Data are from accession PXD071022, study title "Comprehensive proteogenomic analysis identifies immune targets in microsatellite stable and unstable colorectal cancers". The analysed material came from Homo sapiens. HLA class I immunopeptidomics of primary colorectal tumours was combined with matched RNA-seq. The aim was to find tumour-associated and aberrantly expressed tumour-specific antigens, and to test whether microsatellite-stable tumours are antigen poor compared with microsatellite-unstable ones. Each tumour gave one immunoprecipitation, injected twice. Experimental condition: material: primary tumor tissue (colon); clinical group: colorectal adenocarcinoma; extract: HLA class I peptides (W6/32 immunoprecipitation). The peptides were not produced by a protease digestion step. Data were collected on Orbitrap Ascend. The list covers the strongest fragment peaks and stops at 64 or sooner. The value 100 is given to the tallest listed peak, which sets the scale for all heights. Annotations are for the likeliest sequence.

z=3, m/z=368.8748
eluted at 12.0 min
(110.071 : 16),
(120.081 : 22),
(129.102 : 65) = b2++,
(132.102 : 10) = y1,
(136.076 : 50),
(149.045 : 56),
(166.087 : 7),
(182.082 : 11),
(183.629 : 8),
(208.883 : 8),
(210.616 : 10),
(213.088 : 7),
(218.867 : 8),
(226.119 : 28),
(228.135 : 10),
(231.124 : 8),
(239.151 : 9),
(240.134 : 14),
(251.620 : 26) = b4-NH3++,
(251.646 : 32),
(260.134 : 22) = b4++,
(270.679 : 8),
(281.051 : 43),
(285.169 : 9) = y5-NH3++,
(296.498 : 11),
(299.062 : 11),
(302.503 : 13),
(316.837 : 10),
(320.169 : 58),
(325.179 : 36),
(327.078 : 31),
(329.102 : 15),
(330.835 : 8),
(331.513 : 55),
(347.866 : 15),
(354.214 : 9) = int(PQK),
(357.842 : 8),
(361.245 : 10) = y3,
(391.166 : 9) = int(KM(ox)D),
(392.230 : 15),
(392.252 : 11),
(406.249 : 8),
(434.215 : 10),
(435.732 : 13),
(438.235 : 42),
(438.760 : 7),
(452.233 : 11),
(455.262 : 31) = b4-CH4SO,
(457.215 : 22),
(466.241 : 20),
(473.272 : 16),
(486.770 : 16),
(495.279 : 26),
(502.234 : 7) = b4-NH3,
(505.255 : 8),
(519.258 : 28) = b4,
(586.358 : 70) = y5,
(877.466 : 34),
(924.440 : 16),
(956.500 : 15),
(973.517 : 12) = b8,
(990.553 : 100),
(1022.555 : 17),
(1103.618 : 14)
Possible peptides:
1. KKM(ox)DPQKTL - 0.98
Elemental formula: C47H85N13O15S | Error: +1.5 ppm | Intensity explained: 23%